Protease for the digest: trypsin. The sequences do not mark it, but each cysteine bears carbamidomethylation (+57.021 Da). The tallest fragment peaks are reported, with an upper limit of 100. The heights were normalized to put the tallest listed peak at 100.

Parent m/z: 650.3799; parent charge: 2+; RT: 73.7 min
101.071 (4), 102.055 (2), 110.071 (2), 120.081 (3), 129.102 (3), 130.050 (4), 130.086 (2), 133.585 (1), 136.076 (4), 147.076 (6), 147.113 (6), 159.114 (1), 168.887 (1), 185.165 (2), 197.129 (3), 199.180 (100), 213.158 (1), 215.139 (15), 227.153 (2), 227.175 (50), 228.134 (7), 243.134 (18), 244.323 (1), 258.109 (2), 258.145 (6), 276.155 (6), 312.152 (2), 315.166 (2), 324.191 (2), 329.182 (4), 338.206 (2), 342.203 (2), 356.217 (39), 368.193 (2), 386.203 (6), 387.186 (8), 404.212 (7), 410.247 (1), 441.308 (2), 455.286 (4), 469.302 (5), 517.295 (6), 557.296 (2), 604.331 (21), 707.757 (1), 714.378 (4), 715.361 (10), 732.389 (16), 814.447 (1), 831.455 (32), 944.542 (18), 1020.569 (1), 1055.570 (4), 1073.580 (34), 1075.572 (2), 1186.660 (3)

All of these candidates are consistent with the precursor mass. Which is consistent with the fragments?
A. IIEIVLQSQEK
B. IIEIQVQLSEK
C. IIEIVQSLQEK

Best fit: C

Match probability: 99%
Fragment ions:
imm. Q: 101.071
imm. E: 102.055
y1-H2O: 129.102
y1-NH3: 130.086
y1: 147.113
int(IV-CO): 185.165
a2: 199.180
int(IV): 213.158
int(IE-CO): 215.139
b2: 227.175
int(VQ): 228.134
int(IE): 243.134
int(QE): 258.109
y2-H2O: 258.145
y2: 276.155
int(VQS): 315.166
int(EIV-H2O): 324.191
int(QSL): 329.182
b3-H2O: 338.206
int(EIV): 342.203
b3: 356.217
y3-H2O: 386.203
y3-NH3: 387.186
y3: 404.212
a4: 441.308
int(IEIV): 455.286
b4: 469.302
y4: 517.295
y5: 604.331
y6-H2O: 714.378
y6-NH3: 715.361
y6: 732.389
y7: 831.455
y8: 944.542
y9-H2O: 1055.570
y9: 1073.580
y10: 1186.660